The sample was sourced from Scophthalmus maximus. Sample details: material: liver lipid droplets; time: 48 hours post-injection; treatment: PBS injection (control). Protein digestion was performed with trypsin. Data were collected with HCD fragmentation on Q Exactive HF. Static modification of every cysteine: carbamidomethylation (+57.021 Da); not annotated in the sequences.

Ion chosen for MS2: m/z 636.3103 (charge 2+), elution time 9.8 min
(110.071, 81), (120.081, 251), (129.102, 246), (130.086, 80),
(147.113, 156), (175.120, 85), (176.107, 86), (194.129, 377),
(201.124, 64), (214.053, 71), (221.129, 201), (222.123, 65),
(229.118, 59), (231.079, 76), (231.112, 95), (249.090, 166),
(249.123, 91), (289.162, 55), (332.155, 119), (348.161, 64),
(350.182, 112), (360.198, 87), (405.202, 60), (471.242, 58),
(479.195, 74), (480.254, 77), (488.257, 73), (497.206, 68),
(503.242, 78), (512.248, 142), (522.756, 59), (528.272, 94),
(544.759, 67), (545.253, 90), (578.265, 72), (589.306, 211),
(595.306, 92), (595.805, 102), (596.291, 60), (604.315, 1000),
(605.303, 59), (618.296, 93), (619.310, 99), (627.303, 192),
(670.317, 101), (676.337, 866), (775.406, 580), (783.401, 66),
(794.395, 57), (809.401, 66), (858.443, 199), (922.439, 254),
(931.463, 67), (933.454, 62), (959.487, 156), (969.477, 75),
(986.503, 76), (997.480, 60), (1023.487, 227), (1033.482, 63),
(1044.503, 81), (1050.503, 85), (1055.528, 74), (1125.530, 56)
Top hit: FTTM[Oxidation]VSTQANR
Certainty: 0.90
Runners-up: none in contention
Elemental formula: C52H86N16O19S
Theoretical neutral mass: 1270.5976 Da
Error: +6.6 ppm
Explained intensity: 50%
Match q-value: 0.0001
Observed mass: 1270.606 Da
Order not fixed by the main ion series: F1-T2
Peak identities: 676.337 y6; 775.406 y7; 922.439 y8; 120.081 Imm-F; 1023.487 y9; 589.306 y5; 221.129 a2; 858.443 y8-CH4SO; 627.303 precursor-H2O 2+; 249.090 int. TM[Oxidation]; 959.487 y9-CH4SO; 512.248 y9 2+; 619.310 b6-CH4SO; 231.112 b2-H2O; 249.123 b2; 360.198 y3; 175.120 y1; 503.242 y9-H2O 2+; 231.079 int. TM[Oxidation]-H2O; 479.195 b4-H2O; 488.257 y4; 578.265 b5-H2O; 497.206 b4; 348.161 int. TM[Oxidation]V; 289.162 y2